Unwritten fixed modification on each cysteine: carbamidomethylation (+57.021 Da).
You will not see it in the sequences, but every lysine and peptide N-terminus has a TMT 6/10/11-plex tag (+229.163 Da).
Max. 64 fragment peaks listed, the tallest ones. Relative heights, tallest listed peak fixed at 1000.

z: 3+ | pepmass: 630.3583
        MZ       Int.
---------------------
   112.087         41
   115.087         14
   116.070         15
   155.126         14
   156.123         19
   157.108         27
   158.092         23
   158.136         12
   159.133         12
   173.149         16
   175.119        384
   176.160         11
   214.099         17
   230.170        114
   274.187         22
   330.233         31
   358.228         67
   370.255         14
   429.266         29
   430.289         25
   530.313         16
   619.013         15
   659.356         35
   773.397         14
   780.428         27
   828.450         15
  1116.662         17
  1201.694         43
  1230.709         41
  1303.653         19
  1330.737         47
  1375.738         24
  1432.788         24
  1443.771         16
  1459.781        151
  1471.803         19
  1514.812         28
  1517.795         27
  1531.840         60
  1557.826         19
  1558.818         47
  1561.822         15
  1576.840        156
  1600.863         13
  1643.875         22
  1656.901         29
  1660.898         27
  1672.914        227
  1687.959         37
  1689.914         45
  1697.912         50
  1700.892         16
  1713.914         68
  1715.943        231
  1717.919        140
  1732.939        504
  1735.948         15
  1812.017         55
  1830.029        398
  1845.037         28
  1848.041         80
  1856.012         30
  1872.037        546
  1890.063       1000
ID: QATENAKEEVRR
Estimated probability: 99%
Modified residues: only the fixed ones; Theoretical neutral mass: 1888.0532 Da; Mass error: -0.1 ppm; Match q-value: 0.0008; Source protein: Elongation factor 1-gamma (EEF1G, P26641); Residues: 126-137; Taxon: Homo sapiens; Residues the ladder does not order: A6-K7, V10-R11
Fragment assignments: 112.087 [imm(R-NH3)] | 157.108 [y1-H2O] | 158.092 [y1-NH3] | 175.119 [y1] | 230.170 [intact tag] | 330.233 [a1] | 358.228 [b1] | 429.266 [b2] | 430.289 [y3] | 530.313 [b3] | 659.356 [b4] | 773.397 [b5] | 1116.662 [y7] | 1201.694 [b7] | 1230.709 [y8] | 1330.737 [b8] | 1443.771 [y10-NH3] | 1459.781 [b9] | 1514.812 [y11-NH3] | 1531.840 [y11] | 1697.912 [b11-NH3]

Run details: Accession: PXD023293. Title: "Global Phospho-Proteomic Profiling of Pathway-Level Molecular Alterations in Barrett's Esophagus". Material from Homo sapiens was analysed. Experimental condition: material: esophageal biopsy; multiplexed: Barrett's esophagus, paired adjacent normal and non-Barrett's control biopsies. Digest: trypsin. Measured on Q Exactive HF-X. Charge deconvolution was applied to those fragments whose charge was readable.